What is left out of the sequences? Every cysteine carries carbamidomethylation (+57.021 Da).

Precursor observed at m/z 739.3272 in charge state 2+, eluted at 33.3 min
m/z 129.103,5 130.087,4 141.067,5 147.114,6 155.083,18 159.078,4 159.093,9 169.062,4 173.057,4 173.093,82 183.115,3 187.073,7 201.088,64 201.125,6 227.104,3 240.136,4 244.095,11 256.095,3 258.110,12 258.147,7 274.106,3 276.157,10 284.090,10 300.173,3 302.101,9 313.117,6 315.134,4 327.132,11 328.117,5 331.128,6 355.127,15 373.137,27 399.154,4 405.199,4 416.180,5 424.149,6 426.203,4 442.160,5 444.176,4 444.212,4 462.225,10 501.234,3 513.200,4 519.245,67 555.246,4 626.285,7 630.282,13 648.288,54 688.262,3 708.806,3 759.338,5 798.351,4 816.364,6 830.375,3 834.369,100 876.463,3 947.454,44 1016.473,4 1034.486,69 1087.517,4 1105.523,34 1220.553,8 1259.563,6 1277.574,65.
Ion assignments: 147.114: y1 +K; 276.157: y2 +E; 405.199: y3 +E; 462.225: y4 +G; 519.245: y5 +G; 648.288: y6 +E; 834.369: y7 +W; 947.454: y8 +L; 1034.486: y9 +S; 1105.523: y10 +A; 1220.553: y11 +D; 1277.574: y12 +G; 201.088: b2 +AE; 258.110: b3 +G; 373.137: b4 +D; 444.176: b5 +A; 830.375: b8 +SLW; 129.103: y1-H2O; 130.087: y1-NH3; 258.147: y2-H2O; 444.212: y4-H2O; 501.234: y5-H2O; 630.282: y6-H2O; 816.364: y7-H2O; 1016.473: y9-H2O; 1087.517: y10-H2O; 1259.563: y12-H2O; 355.127: b4-H2O; 513.200: b6-H2O; 626.285: b7-H2O; 173.093: a2; 416.180: a5; 141.067: int(AS-H2O); 159.078: int(AS); 169.062: int(EG-H2O); 173.057: int(GD); 183.115: int(SL-H2O); 187.073: int(EG); 201.125: int(SL); 244.095: int(GDA); 256.095: int(DAS-H2O); 274.106: int(DAS); 284.090: int(EGD-H2O); 300.173: int(LW); 302.101: int(EGD); 331.128: int(GDAS); 159.093: imm(W)
Rank 1: AEGDASLWEGGEEK [almost certain, 99%]
Modifications: none
Chemical formula: C62H92N16O26
Mass error: +2.0 ppm
Share of listed intensity explained: 90%
Bond coverage: 12 of 13
Protein: ubiquitinyl hydrolase 1 (LOC113492721, A0A7E5VD15)
Position in protein: 1799-1812
Measured neutral mass: 1476.640 Da
Residues the ladder does not order: A1-E2

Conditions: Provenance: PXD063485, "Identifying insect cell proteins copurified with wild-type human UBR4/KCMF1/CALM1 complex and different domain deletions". Sample source (organism): Trichoplusia ni. The sample: strain: High Five cells; material: purified recombinant human UBR4/KCMF1/CALM1 complex with copurified insect proteins; extract: HisTrap affinity and size-exclusion purification. Digest: trypsin. The peptide ions were fragmented by HCD; the mass spectrometer was Orbitrap Exploris 480.